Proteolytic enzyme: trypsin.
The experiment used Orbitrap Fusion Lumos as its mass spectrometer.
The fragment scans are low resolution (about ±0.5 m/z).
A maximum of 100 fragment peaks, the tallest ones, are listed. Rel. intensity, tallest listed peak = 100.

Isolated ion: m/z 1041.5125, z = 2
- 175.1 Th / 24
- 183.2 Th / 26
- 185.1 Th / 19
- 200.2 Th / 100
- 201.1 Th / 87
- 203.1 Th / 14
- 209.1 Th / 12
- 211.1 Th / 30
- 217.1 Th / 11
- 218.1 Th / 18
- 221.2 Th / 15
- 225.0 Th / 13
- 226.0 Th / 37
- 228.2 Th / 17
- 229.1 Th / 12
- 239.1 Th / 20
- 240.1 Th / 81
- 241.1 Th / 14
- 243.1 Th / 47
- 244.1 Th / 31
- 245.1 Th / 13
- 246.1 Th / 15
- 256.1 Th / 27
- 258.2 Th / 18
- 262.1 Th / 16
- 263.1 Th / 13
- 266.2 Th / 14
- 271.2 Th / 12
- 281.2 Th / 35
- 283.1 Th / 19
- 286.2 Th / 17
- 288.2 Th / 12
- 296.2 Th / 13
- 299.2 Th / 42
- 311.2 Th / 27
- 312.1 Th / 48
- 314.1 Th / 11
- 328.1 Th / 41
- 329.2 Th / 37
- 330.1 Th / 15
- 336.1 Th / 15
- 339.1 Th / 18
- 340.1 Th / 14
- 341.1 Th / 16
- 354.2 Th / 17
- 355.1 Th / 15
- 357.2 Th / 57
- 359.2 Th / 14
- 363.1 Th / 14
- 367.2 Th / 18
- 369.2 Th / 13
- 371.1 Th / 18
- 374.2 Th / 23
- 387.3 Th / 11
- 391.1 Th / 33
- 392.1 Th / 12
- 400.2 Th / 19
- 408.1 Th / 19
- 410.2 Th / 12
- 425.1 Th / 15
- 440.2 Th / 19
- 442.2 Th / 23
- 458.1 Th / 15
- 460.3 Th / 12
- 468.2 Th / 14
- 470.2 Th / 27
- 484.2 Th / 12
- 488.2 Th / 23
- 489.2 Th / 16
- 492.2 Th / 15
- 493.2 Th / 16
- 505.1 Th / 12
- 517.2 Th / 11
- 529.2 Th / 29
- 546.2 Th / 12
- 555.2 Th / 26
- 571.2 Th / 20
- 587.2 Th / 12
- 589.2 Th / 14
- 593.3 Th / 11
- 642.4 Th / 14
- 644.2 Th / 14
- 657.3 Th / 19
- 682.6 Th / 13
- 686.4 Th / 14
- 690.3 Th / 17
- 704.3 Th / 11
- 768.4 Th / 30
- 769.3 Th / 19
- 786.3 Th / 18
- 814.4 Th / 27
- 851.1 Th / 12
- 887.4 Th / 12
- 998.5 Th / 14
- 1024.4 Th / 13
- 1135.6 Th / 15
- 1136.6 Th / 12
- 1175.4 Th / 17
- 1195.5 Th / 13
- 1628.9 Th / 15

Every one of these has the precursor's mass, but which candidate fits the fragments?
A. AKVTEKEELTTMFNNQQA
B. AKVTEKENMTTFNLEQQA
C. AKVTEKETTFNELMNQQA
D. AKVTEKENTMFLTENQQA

AKVTEKETTFNELMNQQA, choice C.

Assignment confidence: firm, 99%
Fragment assignments:
  183.2 b2-NH3
  200.2 b2
  218.1 y2
  271.2 a3
  281.2 b3-H2O
  299.2 b3
  328.1 y3-H2O
  400.2 b4
  442.2 y4-H2O
  460.3 y4
  529.2 b5
  657.3 b6
  686.4 y6-H2O
  704.3 y6
  768.4 b7-H2O
  769.3 b7-H2O 13C
  786.3 b7
  887.4 b8
  1135.6 b10
  1136.6 b10 13C
  1195.5 y10